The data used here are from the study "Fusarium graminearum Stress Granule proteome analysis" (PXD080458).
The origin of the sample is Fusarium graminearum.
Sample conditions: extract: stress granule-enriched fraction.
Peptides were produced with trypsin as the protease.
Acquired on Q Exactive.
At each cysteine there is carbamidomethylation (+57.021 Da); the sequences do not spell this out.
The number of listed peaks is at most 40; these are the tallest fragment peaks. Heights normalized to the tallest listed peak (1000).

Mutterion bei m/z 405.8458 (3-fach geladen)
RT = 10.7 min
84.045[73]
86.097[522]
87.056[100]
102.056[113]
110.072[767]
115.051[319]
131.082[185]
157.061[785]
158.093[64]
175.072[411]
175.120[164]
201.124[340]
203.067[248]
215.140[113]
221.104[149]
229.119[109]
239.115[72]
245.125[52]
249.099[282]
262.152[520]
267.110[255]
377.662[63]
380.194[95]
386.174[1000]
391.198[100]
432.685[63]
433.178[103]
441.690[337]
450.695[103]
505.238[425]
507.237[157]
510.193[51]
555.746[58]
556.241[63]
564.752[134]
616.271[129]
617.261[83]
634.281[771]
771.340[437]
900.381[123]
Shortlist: {"SDLEHENESR": "very strong, 99%"}
Mods: none
Calculated monoisotopic mass: 1214.5164 Da
Error: -0.6 ppm
Matched intensity: 83%
Source protein: N-acetyltransferase domain-containing protein (FUG_LOCUS431746, A0A2H3FE47)
Location: 205-214
Taxon: Gibberella zeae
Stretches of unproven order: none
Fragment assignments: 386.174 (y6^2) | 634.281 (y5) | 110.072 (imm. H) | 86.097 (imm. L/I) | 262.152 (y2) | 771.340 (y6) | 505.238 (y4) | 175.072 (a2) | 201.124 (int(DL-CO)) | 441.690 (y7-H2O^2) | 249.099 (int(EH-H2O)) | 267.110 (int(EH)) | 203.067 (b2) | 175.120 (y1) | 507.237 (y8^2) | 564.752 (y9^2) | 616.271 (y5-H2O) | 900.381 (y7) | 102.056 (imm. E) | 229.119 (int(DL)) | 450.695 (y7^2) | 391.198 (y3) | 87.056 (imm. N) | 380.194 (int(LEH)) | 617.261 (y5-NH3) | 84.045 (imm. E-H2O) | 239.115 (int(EH-CO)) | 158.093 (y1-NH3) | 377.662 (y6-NH3^2) | 556.241 (y9-NH3^2) | 555.746 (y9-H2O^2) | 245.125 (y2-NH3) | 510.193 (int(EHEN))